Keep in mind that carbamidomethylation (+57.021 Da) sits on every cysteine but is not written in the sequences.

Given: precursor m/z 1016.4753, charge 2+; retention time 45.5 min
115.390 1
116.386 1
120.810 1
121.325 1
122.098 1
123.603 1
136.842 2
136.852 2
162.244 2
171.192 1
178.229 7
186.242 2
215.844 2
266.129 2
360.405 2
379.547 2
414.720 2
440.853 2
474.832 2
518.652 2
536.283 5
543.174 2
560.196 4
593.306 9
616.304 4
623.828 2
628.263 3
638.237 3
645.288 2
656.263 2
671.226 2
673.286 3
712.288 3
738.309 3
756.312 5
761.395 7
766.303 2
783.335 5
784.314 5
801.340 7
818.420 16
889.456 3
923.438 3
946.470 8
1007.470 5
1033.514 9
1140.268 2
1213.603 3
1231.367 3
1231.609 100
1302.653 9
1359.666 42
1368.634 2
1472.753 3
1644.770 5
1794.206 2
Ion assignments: y4 = 536.283, b6-NH3 = 543.174, b6 = 560.196, y5 = 593.306, y13^2+ = 616.304, a7 = 645.288, b7-NH3 = 656.263, b7 = 673.286, b8-H2O = 712.288, y7 = 761.395, b9-H2O = 783.335, b9-NH3 = 784.314, b9 = 801.340, y8 = 818.420, y9 = 889.456, y20^2+ = 923.438, y10 = 946.470, p-H2O^2+ = 1007.470, y11 = 1033.514, y13-H2O = 1213.603, y13 = 1231.609, y14 = 1302.653, y15 = 1359.666, y16 = 1472.753
Putative peptide: DASNN(+0.98)GIGAPTSGAGPAGPYTR
Probability correct: 0.65
Not ruled out: DASN(+0.98)NGIGAPTSGAGPAGPYTR [0.25]
These differ only in where the modification sits.
Precursor neutral mass: 2030.936 Da

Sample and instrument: Proteins were cut into peptides with trypsin. The measurements used Orbitrap Fusion Lumos as the mass spectrometer and HCD for fragmentation.